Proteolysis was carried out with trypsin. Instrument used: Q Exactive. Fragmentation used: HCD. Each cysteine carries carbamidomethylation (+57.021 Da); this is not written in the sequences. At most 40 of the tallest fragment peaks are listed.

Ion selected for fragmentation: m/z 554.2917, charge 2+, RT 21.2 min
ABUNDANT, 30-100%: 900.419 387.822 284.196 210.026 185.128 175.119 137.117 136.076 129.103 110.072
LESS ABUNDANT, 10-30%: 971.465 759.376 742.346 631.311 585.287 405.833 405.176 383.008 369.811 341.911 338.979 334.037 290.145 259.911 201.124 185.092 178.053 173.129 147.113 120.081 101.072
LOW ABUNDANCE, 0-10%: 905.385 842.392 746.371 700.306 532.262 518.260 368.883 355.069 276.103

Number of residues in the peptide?
Its length is 10 residues.

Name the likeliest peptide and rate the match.
K[+8.0142]ATVDADDVR[+10.0083] - 99%

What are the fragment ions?
185.128 = y1 | 284.196 = y2 | 585.287 = y5 | 700.306 = y6 | 900.419 = y8 | 971.465 = y9

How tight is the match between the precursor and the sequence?
Error in ppm: +0.2 (calculated m/z 554.2916).

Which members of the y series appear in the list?
y1, y2, y5, y6, y8 and y9.

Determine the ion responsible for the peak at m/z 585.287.
Peak m/z 585.287 -> y5: the last 5 residues (ADDVR), charge 1+.

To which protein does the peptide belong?
Transcription initiation factor TFIID subunit 9 (TAF9, Q16594, Homo sapiens), residues 63 to 72.